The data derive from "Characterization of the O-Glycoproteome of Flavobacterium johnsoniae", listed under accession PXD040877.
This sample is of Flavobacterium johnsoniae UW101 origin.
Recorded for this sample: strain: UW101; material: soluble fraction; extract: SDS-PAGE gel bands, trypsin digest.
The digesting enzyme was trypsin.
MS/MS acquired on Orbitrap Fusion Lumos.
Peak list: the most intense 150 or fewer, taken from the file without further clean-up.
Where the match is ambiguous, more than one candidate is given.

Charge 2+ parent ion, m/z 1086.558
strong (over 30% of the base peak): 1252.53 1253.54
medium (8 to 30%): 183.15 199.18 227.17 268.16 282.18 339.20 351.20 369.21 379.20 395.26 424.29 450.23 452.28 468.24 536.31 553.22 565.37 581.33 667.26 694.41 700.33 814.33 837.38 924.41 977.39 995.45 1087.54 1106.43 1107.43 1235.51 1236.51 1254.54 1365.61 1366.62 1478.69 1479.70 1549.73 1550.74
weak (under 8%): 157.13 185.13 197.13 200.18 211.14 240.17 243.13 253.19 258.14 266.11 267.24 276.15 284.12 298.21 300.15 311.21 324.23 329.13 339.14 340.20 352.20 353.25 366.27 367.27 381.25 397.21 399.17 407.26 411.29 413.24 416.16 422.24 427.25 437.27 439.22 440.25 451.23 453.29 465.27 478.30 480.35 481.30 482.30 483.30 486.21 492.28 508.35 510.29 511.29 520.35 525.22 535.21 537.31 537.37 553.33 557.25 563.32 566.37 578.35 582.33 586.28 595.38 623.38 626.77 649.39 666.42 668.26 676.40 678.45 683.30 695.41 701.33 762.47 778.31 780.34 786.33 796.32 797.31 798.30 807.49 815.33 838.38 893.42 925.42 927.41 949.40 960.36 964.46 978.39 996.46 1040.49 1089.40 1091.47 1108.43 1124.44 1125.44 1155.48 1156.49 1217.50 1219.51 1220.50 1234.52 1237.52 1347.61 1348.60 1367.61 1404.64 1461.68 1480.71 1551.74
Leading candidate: ILEGPIALLPC[Carbamidomethyl]ASHNFYEK [99%]
Modified residues: carbamidomethylation on C11
Formula: C100H154N24O28S
Monoisotopic mass: 2171.1085 Da
Neutral mass: 2171.101 Da
Marked peaks: 276.15 y2, 439.22 y3, 586.28 y4, 700.33 y5, 837.38 y6, 924.41 y7, 995.45 y8, 1155.48 y9, 1252.53 y10, 626.77 y10^2, 1365.61 y11, 1478.69 y12, 1549.73 y13, 227.17 b2, 413.24 b4, 510.29 b5, 623.38 b6, 694.41 b7, 807.49 b8, 258.14 y2-H2O, 1234.52 y10-H2O, 1235.51 y10-NH3, 1347.61 y11-H2O, 1461.68 y12-NH3, 964.46 y17-H2O^2, 492.28 b5-H2O, 676.40 b7-H2O, 199.18 a2, 482.30 a5, 595.38 a6, 666.42 a7, 266.11 int. EGP-H2O, 268.16 int. GPI, 282.18 int. PIA, 284.12 int. EGP, 298.21 int. IAL, 300.15 int. LEG, 324.23 int. LLP, 329.13 int. PC[Carbamidomethyl]A, 339.14 int. SHN, 339.20 int. GPIA, 395.26 int. PIAL, 397.21 int. LEGP, 399.17 int. HNF, 411.29 int. IALL, 416.16 int. PC[Carbamidomethyl]AS, 486.21 int. SHNF, 508.35 int. PIALL, 553.22 int. PC[Carbamidomethyl]ASH, 667.26 int. PC[Carbamidomethyl]ASHN, 200.18 a2 isotope, 340.20 int. GPIA isotope, 483.30 a5 isotope, 511.29 b5 isotope, 668.26 int. PC[Carbamidomethyl]ASHN isotope, 695.41 b7 isotope, 701.33 y5 isotope, 838.38 y6 isotope, 925.42 y7 isotope, 996.46 y8 isotope, 1156.49 y9 isotope, 1236.51 y10-NH3 isotope, 1237.52 y10-NH3 2nd isotope, 1253.54 y10 isotope, 1254.54 y10 2nd isotope, 1366.62 y11 isotope, 1367.61 y11 2nd isotope, 1479.70 y12 isotope, 1480.71 y12 2nd isotope, 1550.74 y13 isotope, 1551.74 y13 2nd isotope